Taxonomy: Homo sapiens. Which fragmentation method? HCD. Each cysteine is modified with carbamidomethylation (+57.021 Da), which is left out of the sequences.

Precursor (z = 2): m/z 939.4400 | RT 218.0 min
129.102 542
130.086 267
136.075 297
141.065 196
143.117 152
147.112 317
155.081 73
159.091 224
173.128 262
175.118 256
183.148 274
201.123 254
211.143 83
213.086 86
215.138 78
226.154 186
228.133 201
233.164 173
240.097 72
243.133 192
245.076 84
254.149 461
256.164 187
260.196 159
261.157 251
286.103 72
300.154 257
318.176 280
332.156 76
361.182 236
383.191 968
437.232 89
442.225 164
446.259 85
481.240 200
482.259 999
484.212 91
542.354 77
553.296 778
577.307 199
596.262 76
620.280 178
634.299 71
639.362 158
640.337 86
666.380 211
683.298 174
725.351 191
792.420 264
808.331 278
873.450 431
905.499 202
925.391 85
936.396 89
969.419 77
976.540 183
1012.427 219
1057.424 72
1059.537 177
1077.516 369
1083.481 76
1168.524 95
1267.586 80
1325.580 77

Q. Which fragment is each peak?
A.
- y1+, 147.11
- y2+, 261.16
- y3+, 318.18
- y4+, 481.24
- y5+, 596.26
- y6+, 683.30
- y9+, 925.39
- y10+, 1012.43
- y13+, 1325.58
- b1+, 141.07
- b2+, 254.15
- b3+, 383.19
- b4+, 482.26
- b5+, 553.30
- b6+, 666.38
- y1-H2O+, 129.10
- y1-NH3+, 130.09
- a2+, 226.15
- internal LE-CO, 215.14
- internal LE, 243.13
- internal EVA, 300.15
- imm Y, 136.08

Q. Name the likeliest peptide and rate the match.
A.
1. [+43.0058]-PLEVAIEASNGASDYGNK	90%

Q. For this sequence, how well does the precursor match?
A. The theoretical m/z is 939.4474, which gives an error of -7.9 ppm.

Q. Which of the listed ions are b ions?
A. b1, b2, b3, b4, b5 and b6.

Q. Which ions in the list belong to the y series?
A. y1, y2, y3, y4, y5, y6, y9, y10 and y13.